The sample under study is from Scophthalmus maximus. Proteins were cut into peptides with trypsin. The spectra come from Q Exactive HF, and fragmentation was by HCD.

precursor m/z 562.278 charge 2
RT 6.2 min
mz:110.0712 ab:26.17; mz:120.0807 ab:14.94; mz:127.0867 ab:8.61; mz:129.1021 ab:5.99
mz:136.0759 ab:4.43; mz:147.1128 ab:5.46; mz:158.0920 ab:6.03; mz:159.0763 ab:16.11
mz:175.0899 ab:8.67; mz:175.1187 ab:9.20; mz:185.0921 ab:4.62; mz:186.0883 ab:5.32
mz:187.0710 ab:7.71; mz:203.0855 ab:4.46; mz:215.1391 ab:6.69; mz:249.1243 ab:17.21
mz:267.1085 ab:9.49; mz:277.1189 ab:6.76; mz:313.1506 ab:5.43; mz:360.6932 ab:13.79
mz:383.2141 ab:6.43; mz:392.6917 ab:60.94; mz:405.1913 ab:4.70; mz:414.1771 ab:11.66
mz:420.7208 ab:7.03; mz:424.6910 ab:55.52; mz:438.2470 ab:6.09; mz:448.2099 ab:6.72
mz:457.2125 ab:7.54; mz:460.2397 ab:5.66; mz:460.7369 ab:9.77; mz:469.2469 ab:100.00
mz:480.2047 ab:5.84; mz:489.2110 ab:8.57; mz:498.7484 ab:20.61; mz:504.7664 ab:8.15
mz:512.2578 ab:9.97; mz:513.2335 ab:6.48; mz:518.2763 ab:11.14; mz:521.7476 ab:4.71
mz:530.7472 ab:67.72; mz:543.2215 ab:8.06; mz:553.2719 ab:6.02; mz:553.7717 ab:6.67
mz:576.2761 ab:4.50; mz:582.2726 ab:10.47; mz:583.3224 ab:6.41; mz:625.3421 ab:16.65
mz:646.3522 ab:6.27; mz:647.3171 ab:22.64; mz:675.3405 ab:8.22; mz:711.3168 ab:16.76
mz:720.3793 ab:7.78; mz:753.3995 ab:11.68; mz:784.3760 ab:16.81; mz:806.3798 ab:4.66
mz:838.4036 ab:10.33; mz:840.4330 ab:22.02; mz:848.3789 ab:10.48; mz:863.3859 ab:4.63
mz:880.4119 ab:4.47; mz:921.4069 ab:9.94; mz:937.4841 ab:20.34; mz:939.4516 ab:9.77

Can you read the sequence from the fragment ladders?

Since the precursor at m/z 562.278 has charge 2+, its neutral mass is 1122.541 Da.

Reading from the C-terminal end, the y series starts at water plus a proton (19.018):
y1 175.1187: +156.1009 = R
y3 383.2141: +208.0954 = tentatively A + H, order unknown
y4 512.2578: +129.0437 = E
y5 625.3421: +113.0843 = L/I
y6 753.3995: +128.0574 = Q
y7 840.4330: +87.0335 = S
y8 937.4841: +97.0511 = P
Between the last y ion and the whole peptide (MH+): 186.06 = tentatively W, or A + D, or E + G, order unknown

Sequence with mass gaps: [gap 186.06]PSQLE[gap 208.0954]R. Read L as L or I.

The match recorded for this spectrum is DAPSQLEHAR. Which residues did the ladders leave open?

186.06: DA, 186.064 by calculation
208.0954: HA, 208.096 by calculation
Peptide mass: 1122.542 Da (calculated).

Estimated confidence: high
Labelled peaks: 110.0712 is imm. H, 158.0920 is y1-NH3, 159.0763 is a2, 175.1187 is y1, 187.0710 is b2, 313.1506 is internal-PSQ, 383.2141 is y3, 420.7208 is y7++, 460.2397 is y8-H2O++, 460.7369 is y8-NH3++, 469.2469 is y8++, 504.7664 is y9++, 512.2578 is y4, 553.2719 is prec-H2O++, 553.7717 is prec-H2O++ isotope, 625.3421 is y5, 753.3995 is y6, 840.4330 is y7, 937.4841 is y8